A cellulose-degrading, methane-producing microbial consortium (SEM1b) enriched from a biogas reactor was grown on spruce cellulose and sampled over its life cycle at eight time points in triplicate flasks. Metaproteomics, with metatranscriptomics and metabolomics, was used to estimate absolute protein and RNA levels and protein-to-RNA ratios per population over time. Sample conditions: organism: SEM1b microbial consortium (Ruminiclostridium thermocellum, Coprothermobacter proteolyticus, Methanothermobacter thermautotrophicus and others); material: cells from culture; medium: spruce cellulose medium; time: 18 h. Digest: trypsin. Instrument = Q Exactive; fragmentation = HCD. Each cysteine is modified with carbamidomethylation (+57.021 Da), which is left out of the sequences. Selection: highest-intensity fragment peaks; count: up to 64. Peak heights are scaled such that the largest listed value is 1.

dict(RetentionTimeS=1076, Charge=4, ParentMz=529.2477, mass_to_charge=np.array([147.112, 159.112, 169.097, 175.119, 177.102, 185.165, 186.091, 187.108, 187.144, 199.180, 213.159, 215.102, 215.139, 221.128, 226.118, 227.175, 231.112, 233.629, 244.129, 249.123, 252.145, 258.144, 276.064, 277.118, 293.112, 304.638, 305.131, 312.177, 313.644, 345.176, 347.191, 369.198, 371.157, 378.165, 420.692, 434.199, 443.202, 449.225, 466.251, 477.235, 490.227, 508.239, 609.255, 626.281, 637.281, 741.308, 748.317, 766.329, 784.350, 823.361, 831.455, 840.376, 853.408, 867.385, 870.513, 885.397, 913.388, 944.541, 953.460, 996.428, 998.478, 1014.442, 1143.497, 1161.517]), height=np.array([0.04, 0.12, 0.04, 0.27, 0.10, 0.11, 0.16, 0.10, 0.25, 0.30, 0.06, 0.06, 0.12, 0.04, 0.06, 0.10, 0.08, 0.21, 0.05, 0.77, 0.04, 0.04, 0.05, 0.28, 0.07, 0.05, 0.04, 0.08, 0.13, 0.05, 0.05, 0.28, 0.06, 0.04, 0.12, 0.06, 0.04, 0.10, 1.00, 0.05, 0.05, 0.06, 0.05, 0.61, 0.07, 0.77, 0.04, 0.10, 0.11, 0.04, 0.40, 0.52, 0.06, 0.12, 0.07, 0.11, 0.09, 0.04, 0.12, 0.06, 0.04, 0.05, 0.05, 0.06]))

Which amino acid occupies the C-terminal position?
R (arginine).

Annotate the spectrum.
175.119 y1 +R, 312.177 y2 +H, 369.198 y3 +G, 466.251 y4 +P, 233.629 y4(2+), 626.281 y5 +C, 313.644 y5(2+), 741.308 y6 +D, 371.157 y6(2+), 840.376 y7 +V, 420.692 y7(2+), 953.460 y8 +I, 477.235 y8(2+), 277.118 b2 +FE, 378.165 b3 +T, 784.350 b6 +DKY, 913.388 b7 +E, 1161.517 b9 +FT, 449.225 y4-NH3, 609.255 y5-NH3, 305.131 y5-NH3(2+), 1143.497 b9-H2O, 249.123 a2, 885.397 a7, 185.165 internal IV-CO, 187.108 internal VD-CO, 187.144 internal TI-CO, 213.159 internal IV, 215.102 internal VD, 215.139 internal TI, 244.129 internal DK, 276.064 internal DC, 293.112 internal YE, 345.176 internal TDK, 508.239 internal TDKY

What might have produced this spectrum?
* FETDKYEFTIVDCPGHR (very strong, 98%)